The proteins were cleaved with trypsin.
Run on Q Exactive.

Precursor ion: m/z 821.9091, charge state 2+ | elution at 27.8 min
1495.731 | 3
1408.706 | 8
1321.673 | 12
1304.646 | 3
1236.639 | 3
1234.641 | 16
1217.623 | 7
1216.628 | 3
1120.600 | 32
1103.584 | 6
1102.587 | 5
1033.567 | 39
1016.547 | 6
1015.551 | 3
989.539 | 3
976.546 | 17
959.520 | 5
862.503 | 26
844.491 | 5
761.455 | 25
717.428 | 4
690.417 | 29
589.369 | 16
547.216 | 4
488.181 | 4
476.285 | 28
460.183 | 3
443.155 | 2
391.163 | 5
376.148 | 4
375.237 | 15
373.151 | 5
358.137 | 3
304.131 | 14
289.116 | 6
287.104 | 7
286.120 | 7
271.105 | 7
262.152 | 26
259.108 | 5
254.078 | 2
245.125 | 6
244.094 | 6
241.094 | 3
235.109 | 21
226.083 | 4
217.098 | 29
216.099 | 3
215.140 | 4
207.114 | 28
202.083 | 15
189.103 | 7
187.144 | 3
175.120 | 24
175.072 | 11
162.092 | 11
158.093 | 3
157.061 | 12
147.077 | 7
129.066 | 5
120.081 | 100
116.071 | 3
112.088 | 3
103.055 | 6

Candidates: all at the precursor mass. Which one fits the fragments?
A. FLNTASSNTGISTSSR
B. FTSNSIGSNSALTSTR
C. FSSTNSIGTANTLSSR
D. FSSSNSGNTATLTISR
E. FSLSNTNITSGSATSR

Which one? D, FSSSNSGNTATLTISR.

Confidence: near certain
Annotated peaks:
175.12  y1
262.15  y2
375.24  y3
476.29  y4
589.37  y5
690.42  y6
761.46  y7
862.50  y8
976.55  y9
1033.57  y10
1120.60  y11
1234.64  y12
1321.67  y13
1408.71  y14
1495.73  y15
235.11  b2
158.09  y1-NH3
245.13  y2-NH3
844.49  y8-H2O
959.52  y9-NH3
1015.55  y10-H2O
1016.55  y10-NH3
1102.59  y11-H2O
1216.63  y12-H2O
1217.62  y12-NH3
1304.65  y13-NH3
217.10  b2-H2O
304.13  b3-H2O
391.16  b4-H2O
207.11  a2
147.08  int. SS-CO
157.06  int. SS-H2O
175.07  int. SS
187.14  int. TL-CO
202.08  int. SN
215.14  int. TL
216.10  int. NT
271.11  int. SSN-H2O
289.12  int. SSN
373.15  int. NSGN
376.15  int. SSSN
112.09  imm. R-NH3
120.08  imm. F
1103.58  y11-H2O iso1